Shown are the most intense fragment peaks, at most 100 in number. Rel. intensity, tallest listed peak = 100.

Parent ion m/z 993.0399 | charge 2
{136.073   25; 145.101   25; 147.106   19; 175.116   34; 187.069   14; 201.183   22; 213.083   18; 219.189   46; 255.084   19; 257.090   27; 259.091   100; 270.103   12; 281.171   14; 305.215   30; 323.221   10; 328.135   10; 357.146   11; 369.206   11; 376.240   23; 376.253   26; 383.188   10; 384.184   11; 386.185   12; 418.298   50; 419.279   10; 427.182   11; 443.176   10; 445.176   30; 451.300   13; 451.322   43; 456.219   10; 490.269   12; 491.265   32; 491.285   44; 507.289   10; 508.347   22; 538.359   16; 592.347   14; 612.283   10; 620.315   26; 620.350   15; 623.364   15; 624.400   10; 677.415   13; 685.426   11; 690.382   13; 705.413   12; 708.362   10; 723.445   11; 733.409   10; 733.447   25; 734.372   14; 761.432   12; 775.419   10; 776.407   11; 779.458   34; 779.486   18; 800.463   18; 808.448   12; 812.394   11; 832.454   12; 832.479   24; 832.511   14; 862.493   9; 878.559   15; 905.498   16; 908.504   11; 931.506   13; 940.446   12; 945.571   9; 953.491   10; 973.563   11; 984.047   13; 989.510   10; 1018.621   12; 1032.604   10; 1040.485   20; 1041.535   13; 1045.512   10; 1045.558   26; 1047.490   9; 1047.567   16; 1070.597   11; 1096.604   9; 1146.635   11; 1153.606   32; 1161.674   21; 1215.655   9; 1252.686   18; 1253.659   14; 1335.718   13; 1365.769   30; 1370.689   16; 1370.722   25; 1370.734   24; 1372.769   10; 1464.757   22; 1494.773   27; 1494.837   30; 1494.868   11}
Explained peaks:
ion	m/z
y1 +R	175.116
y6	708.362
y9 +SNM	1040.485
y13	1494.773
b1 +(itraq8)-A	376.253
b2 +D	491.285
b3 +E	620.315
b4 +I	733.409
b5 +V	832.479
b6 +L	945.571
b7 +S	1032.604
b8 +N	1146.635
a4	705.413
intact tag	305.215
Top candidate: (itraq8)-ADEIVLSNMSAFLDR
Reliability: very likely
Mods: an iTRAQ 8-plex tag on the N-terminus
Chemical formula: C79[13C]7H141N22[15N]O28S
Intensity explained: 16%
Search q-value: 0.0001
Organism: Arachis hypogaea
Residues whose order the peaks leave open: S10-D14

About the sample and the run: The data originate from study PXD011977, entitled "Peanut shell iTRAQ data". Source species: Arachis hypogaea. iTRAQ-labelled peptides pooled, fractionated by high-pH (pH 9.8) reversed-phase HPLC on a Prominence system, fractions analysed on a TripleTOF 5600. The digest was prepared with trypsin. The measurements were made on TripleTOF 5600.